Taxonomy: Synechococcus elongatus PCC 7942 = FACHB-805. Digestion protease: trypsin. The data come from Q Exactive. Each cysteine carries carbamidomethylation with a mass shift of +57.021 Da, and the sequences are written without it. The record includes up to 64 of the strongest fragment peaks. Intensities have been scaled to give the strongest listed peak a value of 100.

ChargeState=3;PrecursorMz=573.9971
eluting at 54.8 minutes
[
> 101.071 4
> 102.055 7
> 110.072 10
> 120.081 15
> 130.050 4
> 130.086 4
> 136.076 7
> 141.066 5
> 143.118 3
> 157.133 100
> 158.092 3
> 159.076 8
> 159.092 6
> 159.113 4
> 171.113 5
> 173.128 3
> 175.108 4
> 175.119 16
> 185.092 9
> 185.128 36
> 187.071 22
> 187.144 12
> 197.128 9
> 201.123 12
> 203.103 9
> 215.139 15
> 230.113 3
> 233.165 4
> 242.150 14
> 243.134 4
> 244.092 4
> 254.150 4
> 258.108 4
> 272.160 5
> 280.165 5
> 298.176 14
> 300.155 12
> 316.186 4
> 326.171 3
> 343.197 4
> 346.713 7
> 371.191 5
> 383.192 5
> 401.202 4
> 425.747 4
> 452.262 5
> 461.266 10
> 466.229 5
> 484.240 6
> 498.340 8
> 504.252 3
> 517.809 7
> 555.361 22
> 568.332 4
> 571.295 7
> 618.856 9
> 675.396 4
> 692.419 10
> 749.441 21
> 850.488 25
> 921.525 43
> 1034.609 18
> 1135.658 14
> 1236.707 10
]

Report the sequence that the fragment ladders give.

Neutral mass 1718.969 Da (precursor m/z 573.9971, 3+).

Here is the y series, read from the C-terminus and starting from water plus a proton (19.018):
y1 175.119: +156.101 = R
y 498.340: +323.221 = a gap, not read here
y 555.361: +57.021 = G
y 692.419: +137.058 = H
y 749.441: +57.022 = G
y 850.488: +101.047 = T
y 921.525: +71.037 = A
y 1034.609: +113.084 = L/I
y 1135.658: +101.049 = T
y 1236.707: +101.049 = T
MH+ exceeds the last y ion by 483.27, corresponding to a gap, not read here

b series, read from the N-terminus, beginning at a proton (1.007):
b2 185.128: +184.121 = a gap that may be A + L/I (this step gives no order)
b3 242.150: +57.022 = G
b4 371.191: +129.041 = E

From b 371.191, y 1236.707 and the neutral mass: 113.09 = L/I

So far the sequence reads (184.121 Da)GELTTLATGHG(323.221 Da)R, with masses in place of the unread parts. Mass does not tell L from I, so L stands for either.

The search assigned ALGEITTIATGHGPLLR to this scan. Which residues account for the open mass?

- AL: calculated 184.121, observed 184.121
- PLL: calculated 323.221, observed 323.221
The peptide's calculated mass is 1718.968 Da.

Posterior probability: 99%
Peaks accounted for: a2 (157.133), y9 (921.525), b2 (185.128), y8 (850.488), internal GE (187.071), y5 (555.361), y7 (749.441), y10 (1034.609), y1 (175.119), internal IT (215.139), b3 (242.150), internal ITT-H2O (298.176), y11 (1135.658), internal IT-CO (187.144), internal LGE (300.155), y6 (692.419), imm H (110.072), y9++ (461.266), y12 (1236.707), internal TT-H2O (185.092), internal TT (203.103), internal IT-H2O (197.128), y12++ (618.856), internal TG (159.076), y4 (498.340), y10++ (517.809), imm E (102.055), y6++ (346.713), internal LG (171.113), b4 (371.191), y9-H2O++ (452.262), internal TG-H2O (141.066), y8++ (425.747), y13++ (675.396), internal TT-CO (175.108), y11++ (568.332), internal GEIT (401.202), internal ITT (316.186), internal EI (243.134), a4 (343.197), internal ATG (230.113), y1-NH3 (158.092), internal LG-CO (143.118)